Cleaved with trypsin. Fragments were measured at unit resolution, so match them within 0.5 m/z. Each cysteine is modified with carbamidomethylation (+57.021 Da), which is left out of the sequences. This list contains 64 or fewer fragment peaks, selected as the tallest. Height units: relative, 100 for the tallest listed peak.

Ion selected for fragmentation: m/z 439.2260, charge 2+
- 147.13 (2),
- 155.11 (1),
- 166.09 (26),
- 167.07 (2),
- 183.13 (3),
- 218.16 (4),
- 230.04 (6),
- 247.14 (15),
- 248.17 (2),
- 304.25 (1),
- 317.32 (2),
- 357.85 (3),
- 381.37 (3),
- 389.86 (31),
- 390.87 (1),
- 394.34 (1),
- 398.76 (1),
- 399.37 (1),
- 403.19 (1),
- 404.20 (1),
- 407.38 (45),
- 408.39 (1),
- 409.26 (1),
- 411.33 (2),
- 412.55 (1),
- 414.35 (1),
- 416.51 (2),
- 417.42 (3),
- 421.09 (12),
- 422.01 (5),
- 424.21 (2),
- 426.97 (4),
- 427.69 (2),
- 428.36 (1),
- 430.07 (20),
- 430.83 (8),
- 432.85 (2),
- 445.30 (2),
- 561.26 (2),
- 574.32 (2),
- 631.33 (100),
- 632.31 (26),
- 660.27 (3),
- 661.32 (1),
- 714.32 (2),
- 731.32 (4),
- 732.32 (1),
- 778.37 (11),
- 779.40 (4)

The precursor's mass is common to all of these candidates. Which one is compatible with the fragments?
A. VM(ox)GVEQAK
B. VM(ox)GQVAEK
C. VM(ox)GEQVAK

C = VM(ox)GEQVAK. Matching b and y ions: 11 for A, 8 for B and 14 for C.

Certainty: 99%
Matched peaks: 147.13 y1+ | 218.16 y2+ | 317.32 y3+ | 574.32 y5+ | 631.33 y6+ | 778.37 y7+ | 389.86 y7++ | 247.14 b2+ | 561.26 b5+ | 660.27 b6+ | 731.32 b7+ | 230.04 b2-NH3+ | 430.07 precursor-H2O++ | 632.31 y6+ isotope | 661.32 b6+ isotope | 732.32 b7+ isotope | 779.40 y7+ isotope